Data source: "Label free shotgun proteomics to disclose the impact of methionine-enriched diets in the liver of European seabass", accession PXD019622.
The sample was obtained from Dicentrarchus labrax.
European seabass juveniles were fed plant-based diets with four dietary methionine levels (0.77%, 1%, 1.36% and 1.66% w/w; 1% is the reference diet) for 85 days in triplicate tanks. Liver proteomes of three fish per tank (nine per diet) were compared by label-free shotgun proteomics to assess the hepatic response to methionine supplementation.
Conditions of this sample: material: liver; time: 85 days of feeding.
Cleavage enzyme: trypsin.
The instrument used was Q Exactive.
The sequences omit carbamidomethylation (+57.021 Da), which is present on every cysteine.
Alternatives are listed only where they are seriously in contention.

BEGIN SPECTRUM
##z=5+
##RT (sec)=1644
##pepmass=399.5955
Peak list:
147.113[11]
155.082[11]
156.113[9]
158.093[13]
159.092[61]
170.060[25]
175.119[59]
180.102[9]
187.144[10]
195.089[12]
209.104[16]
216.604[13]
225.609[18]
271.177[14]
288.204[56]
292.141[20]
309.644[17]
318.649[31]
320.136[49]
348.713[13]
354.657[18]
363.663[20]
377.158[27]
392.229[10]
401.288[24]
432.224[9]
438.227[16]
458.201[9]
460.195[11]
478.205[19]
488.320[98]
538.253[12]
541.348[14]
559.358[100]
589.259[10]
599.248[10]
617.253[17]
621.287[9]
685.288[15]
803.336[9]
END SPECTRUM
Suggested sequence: EAHGTWERDESHASIIR
Match probability: 99%
Not ruled out: n/a
Mods: none | Elemental formula: C84H128N28O29 | Error: +0.5 ppm | Explained intensity: 65% | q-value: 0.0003 | Neutral mass: 1992.941 Da | Order taken from the database: E1-W6, E7-E10
Assigned peaks: {"y1-17": 158.093, "W immonium": 159.092, "y1": 175.119, "int HG": 195.089, "int AH": 209.104, "y2-17": 271.177, "y2": 288.204, "b3-18": 320.136, "y6^2+": 348.713, "b4-18": 377.158, "y7^2+": 392.229, "y3": 401.288, "y11^3+": 438.227, "b5-18": 478.205, "y4": 488.320, "y5-18": 541.348, "y5": 559.358}